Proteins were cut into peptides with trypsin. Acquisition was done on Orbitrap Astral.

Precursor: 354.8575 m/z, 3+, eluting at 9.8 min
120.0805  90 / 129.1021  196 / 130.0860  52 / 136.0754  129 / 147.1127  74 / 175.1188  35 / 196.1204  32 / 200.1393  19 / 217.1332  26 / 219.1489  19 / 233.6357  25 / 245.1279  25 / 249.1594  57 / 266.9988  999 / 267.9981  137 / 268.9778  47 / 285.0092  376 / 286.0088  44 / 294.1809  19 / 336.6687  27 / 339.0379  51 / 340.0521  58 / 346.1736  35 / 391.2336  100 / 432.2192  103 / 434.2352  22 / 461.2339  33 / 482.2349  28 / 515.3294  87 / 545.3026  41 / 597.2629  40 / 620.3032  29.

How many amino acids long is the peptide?
Residue count: 9.

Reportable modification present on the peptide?
The answer is no.

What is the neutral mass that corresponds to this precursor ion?
Result 1061.551 Da; calc: (m/z − 1.00728) × 3.

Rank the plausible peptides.
1) AKDKNDPFK [confident, 98%]

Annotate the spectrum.
147.1127  y1 +K
294.1809  y2 +F
391.2336  y3 +P
196.1204  y3++
620.3032  y5 +ND
432.2192  y7++ +DK
200.1393  b2 +AK
336.6687  b6++
129.1021  y1-H2O
130.0860  y1-NH3
120.0805  imm. F

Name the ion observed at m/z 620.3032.
Peak m/z 620.3032 -> y5: the last 5 residues (NDPFK), charge 1+.

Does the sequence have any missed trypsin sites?
2, on the C-terminal side of K2 and K4.